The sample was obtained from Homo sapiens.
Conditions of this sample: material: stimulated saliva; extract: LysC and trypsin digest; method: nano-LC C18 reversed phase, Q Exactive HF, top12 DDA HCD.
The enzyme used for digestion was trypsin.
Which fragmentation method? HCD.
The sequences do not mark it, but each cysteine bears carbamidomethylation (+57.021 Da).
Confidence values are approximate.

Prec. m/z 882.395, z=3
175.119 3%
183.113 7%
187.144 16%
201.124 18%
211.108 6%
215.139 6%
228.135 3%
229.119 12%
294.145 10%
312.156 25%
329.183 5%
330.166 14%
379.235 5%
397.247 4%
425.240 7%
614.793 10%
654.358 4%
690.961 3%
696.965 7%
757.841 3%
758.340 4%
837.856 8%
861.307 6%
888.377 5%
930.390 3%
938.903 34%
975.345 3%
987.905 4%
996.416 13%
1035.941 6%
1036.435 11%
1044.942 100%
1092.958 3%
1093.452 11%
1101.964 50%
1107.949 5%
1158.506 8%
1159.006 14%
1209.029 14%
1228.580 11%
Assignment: EVTINPDTTCGNDWVCEHRWR
Confidence: 99%
Mods: only the fixed ones
Elemental formula: C111H165N35O37S2
Theoretical neutral mass: 2644.1547 Da
Matched intensity: 89%
Bond coverage: 11 of 20
Precursor neutral mass: 2644.163 Da
Order taken from the database: E1-V2, G11-D13, W14-W20
Peaks accounted for: 175.119 y1 | 1228.580 y8 | 614.793 y8^2+ | 757.841 y11^2+ | 837.856 y12^2+ | 888.377 y13^2+ | 938.903 y14^2+ | 996.416 y15^2+ | 1044.942 y16^2+ | 1101.964 y17^2+ | 1158.506 y18^2+ | 1209.029 y19^2+ | 229.119 b2 | 330.166 b3 | 930.390 y14-17^2+ | 987.905 y15-17^2+ | 1035.941 y16-18^2+ | 1036.435 y16-17^2+ | 1092.958 y17-18^2+ | 1093.452 y17-17^2+ | 211.108 b2-18 | 312.156 b3-18 | 425.240 b4-18 | 201.124 a2 | 187.144 internal TI-28 | 215.139 internal TI | 228.135 internal IN | 329.183 internal TIN | 758.340 y11^2+ 13C | 1159.006 y18^2+ 13C